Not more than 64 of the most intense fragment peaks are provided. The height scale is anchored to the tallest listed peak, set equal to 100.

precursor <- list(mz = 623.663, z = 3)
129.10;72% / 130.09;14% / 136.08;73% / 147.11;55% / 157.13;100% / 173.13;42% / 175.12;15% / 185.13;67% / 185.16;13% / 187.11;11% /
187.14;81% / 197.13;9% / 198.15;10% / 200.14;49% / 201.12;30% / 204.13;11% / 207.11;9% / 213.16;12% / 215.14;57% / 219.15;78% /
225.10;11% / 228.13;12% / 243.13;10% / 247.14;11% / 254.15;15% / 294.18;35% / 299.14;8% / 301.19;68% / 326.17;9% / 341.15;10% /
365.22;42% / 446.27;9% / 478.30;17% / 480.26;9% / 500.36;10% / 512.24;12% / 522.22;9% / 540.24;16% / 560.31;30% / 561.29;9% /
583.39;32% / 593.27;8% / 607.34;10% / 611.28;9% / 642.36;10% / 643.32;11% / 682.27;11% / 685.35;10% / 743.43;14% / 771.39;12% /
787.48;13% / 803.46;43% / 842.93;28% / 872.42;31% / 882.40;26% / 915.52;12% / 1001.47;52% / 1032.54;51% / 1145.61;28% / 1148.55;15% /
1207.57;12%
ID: LASIDSHINDPVEIAFK
ID confidence: 99%
Elemental formula: C84H133N21O27 | Calculated monoisotopic mass: 1867.9680 Da | Explained intensity: 37% | Backbone bonds with an ion: 10 of 16 | Taxon: Saccharomyces cerevisiae | Residues the ladder does not order: L1-A2, S3-D5, S6-H7, N9-D10, P11-V12
Peak labels: 157.13 a2, 129.10 y1-H2O, 185.13 b2, 147.11 y1, 1032.54 y9, 803.46 y7, 365.22 y3, 294.18 y2, 842.93 y15(2+), 1145.61 y10, 478.30 y4, 254.15 b3-H2O, 130.09 y1-NH3, 607.34 y5, 685.35 y12(2+), 326.17 int(PVE)

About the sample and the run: Sample source (organism): Saccharomyces cerevisiae. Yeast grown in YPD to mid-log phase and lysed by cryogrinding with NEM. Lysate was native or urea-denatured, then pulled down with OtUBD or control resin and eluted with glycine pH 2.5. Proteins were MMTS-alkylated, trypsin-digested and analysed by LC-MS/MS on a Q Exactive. Digestion of the proteins employed trypsin. Acquired on Q Exactive.